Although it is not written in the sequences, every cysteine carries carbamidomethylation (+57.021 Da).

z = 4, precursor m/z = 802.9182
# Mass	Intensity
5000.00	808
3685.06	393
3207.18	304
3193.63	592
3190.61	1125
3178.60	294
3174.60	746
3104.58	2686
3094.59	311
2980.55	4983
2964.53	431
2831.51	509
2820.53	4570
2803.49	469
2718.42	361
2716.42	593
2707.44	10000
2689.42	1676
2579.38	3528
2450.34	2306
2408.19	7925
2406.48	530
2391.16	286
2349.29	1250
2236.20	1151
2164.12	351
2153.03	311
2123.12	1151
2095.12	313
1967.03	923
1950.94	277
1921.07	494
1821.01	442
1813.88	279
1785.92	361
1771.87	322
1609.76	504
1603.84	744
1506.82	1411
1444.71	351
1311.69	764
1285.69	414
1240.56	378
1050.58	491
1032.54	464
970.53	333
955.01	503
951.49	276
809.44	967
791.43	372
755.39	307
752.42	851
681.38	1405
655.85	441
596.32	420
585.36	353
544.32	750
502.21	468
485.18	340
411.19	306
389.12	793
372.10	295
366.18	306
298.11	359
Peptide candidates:
1) NNCIQETLLRPLQALCSFQLQHGAQIR (very strong)
PTMs: only the fixed ones
Monoisotopic mass: 3207.6394 Da
Explained intensity: 56%
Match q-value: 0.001
Protein match: tRNA-uridine aminocarboxypropyltransferase 2 (Dtwd2, Q9D0U1)
Residues: 237-263
Observed mass: 3207.644 Da
Order not shown by the fragments: P11-L15, C16-F18, Q19-L20, G23-R27
Interpreted peaks: [(544.32, "y5+"), (681.38, "y6+"), (809.44, "y7+"), (1050.58, "y9+"), (1444.71, "y12+"), (1967.03, "y17+"), (2123.12, "y18+"), (2236.20, "y19+"), (2349.29, "y20+"), (2450.34, "y21+"), (2579.38, "y22+"), (2707.44, "y23+"), (2820.53, "y24+"), (2980.55, "y25+"), (3094.59, "y26+"), (389.12, "b3+"), (502.21, "b4+"), (2689.42, "y23-H2O+"), (2803.49, "y24-NH3+"), (372.10, "b3-NH3+"), (485.18, "b4-NH3+")]

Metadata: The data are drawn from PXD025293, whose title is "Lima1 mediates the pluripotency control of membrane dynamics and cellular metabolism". The sample was sourced from Mus musculus. The sample: treatment: proximity-dependent biotinylation of Lima1 interactors; extract: anti-biotin antibody enrichment of biotinylated peptides. The peptides come from proteins digested with trypsin. Instrument = timsTOF Pro. Multiply charged fragments may be listed at their singly charged m/z, since the data were charge-deconvoluted.